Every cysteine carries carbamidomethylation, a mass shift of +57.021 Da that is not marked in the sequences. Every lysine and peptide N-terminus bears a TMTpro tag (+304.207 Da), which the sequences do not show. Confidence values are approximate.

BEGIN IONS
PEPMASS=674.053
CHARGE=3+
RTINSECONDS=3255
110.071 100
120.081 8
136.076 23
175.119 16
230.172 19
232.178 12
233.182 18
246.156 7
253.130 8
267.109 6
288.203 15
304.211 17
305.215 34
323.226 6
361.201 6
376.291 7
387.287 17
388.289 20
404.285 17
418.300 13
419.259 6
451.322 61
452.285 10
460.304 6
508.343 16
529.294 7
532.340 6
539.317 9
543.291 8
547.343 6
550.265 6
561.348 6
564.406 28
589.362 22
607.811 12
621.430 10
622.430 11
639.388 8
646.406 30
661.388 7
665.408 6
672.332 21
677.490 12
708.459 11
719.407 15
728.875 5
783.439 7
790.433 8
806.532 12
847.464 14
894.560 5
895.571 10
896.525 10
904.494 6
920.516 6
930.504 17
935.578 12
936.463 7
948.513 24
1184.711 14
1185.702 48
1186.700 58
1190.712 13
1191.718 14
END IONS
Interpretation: VWEAGTHEELLK
Confidence: 99%
Chemical formula: C80[13C]14H148N18[15N]4O26; Explained intensity: 41%; Backbone bonds with an ion: 9 of 11; Organism: Homo sapiens
Marked peaks:
110.071  imm H
305.215  cleaved tag
376.291  a1
404.285  b1
451.322  y1
543.291  b7(2+)
564.406  y2
607.811  b8(2+)
672.332  b9(2+)
677.490  y3
719.407  b3
728.875  b10(2+)
806.532  y4
847.464  b5
920.516  a6
930.504  b6-H2O
935.578  y5
948.513  b6

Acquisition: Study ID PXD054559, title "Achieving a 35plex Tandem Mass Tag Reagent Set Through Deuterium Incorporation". The sample was prepared from Homo sapiens. Sample conditions: material: cells. For digestion, trypsin was used. How were the ions fragmented? By HCD.